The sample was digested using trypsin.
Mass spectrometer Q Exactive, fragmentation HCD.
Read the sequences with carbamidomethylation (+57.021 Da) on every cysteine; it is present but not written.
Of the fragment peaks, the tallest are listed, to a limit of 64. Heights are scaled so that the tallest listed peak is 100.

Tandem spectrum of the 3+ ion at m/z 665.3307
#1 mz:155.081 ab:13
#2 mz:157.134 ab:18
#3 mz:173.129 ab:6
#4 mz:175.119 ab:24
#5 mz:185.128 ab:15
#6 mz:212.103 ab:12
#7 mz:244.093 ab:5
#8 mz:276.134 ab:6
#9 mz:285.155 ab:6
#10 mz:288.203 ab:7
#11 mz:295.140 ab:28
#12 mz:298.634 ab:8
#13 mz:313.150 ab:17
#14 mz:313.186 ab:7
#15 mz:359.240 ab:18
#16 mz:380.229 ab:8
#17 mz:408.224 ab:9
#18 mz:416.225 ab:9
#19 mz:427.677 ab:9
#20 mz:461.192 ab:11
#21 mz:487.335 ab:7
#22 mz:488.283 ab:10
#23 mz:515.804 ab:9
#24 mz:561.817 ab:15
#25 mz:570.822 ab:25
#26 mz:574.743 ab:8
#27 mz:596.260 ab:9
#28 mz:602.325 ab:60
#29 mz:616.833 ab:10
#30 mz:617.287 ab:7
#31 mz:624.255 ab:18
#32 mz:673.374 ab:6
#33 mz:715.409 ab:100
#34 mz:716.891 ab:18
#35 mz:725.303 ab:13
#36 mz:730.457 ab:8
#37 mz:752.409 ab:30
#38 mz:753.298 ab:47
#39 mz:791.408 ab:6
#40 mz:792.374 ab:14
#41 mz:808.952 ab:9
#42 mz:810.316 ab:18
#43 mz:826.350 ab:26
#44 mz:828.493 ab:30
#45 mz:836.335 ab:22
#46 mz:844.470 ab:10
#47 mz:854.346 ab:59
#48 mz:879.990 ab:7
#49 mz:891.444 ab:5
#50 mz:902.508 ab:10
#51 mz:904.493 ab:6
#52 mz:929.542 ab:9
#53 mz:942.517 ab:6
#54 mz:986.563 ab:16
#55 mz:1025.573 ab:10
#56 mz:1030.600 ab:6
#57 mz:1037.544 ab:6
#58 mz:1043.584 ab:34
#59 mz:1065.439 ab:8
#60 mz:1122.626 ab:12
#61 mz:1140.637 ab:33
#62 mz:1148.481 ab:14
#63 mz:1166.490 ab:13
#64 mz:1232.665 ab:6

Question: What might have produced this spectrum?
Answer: SRGCYETPGGTIINEALR
Certainty: 99%

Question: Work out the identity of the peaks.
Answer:
mz,ion
175.119,y1
288.203,y2
359.240,y3
488.283,y4
602.325,y5
715.409,y6
828.493,y7
929.542,y8
986.563,y9
1043.584,y10
1140.637,y11
570.822,y11(2+)
461.192,b4
624.255,b5
753.298,b6
854.346,b7
427.677,b7(2+)
1065.439,b10
1166.490,b11
1025.573,y10-18
1122.626,y11-18
561.817,y11-18(2+)
836.335,b7-18
1148.481,b11-18
574.743,b11-18(2+)
596.260,a5
725.303,a6
826.350,a7
155.081,PG internal
157.134,AL-28 internal
185.128,AL internal
212.103,PGG internal
244.093,NE internal
313.150,TPGG internal

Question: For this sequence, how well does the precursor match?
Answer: Using the theoretical m/z of 665.3302, one obtains an error of +0.8 ppm.

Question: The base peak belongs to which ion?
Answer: The peak at m/z 715.409 is y6: the last 6 residues (INEALR), charge 1+.

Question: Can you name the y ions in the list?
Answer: y1, y2, y3, y4, y5, y6, y7, y8, y9, y10 and y11.

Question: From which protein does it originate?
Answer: Argininosuccinate synthase (argG, B6EMN8), residues 274 to 291.